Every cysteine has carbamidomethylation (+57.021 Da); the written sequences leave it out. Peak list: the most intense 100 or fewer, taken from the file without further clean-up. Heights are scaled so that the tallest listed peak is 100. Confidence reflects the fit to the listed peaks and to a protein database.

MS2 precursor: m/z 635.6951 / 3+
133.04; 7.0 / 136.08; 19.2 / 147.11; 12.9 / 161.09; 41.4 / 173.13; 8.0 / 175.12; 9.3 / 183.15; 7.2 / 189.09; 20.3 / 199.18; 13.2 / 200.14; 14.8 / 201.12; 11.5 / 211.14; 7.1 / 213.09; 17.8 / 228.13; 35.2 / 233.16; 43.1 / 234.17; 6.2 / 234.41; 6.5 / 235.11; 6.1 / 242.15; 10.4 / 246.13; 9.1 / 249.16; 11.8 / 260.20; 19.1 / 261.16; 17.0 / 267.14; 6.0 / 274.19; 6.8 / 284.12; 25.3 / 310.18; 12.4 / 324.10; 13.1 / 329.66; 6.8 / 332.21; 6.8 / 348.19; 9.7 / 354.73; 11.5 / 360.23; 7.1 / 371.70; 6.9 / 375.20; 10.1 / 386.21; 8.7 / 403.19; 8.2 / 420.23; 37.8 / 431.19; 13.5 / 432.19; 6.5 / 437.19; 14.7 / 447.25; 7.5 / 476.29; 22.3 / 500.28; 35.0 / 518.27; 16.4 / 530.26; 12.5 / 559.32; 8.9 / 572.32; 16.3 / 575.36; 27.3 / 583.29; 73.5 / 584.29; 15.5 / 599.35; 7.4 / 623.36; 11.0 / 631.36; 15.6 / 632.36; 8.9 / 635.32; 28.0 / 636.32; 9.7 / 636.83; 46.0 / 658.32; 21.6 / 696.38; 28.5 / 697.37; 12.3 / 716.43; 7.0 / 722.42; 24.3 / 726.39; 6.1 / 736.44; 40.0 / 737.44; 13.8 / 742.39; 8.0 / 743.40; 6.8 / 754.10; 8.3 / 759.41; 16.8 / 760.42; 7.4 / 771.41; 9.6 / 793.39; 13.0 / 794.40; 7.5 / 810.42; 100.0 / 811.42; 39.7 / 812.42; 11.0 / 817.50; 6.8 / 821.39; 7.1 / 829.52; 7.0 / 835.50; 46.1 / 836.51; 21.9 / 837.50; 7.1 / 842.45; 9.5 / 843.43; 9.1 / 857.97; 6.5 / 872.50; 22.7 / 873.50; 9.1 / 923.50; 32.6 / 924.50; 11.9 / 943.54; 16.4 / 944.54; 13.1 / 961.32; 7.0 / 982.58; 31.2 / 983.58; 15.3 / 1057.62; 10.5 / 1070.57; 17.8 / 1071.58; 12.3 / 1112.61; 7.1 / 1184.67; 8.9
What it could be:
1. FIKSFLVFINLYCIK 0.99
Formula: C95H145N19O20S; Share of listed intensity explained: 53%; Residues whose order the peaks leave open: F1-I2, K3-S4
Marked peaks: immonium C(cam) at 133.04, immonium Y at 136.08, y(1) at 147.11, internal IN-28 at 200.14, internal IN at 228.13, a(2) at 233.16, a(2) M+1 at 234.17, internal SF at 235.11, y(2) at 260.20, b(2) at 261.16, internal YC at 324.10, internal SFL at 348.19, internal FLV at 360.23, internal FIN at 375.20, y(3)-17 at 403.19, y(3) at 420.23, internal LYC at 437.19, b(4) at 476.29, y(4) at 583.29, y(4) M+1 at 584.29, b(5) at 623.36, y(5) at 696.38, y(5) M+1 at 697.37, b(6) at 736.44, b(6) M+1 at 737.44, y(6)-17 at 793.39, y(6)-17 M+1 at 794.40, y(6) at 810.42, y(6) M+1 at 811.42, y(6) M+2 at 812.42, b(7)-18 at 817.50, b(7) at 835.50, b(7) M+1 at 836.51, b(7) M+2 at 837.50, y(7) at 923.50, y(7) M+1 at 924.50, b(8) at 982.58, b(8) M+1 at 983.58, y(8) at 1070.57, y(8) M+1 at 1071.58

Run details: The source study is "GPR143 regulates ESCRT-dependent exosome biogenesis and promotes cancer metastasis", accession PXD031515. Taxon: Homo sapiens. The mass spectrometer used for acquisition was Q Exactive.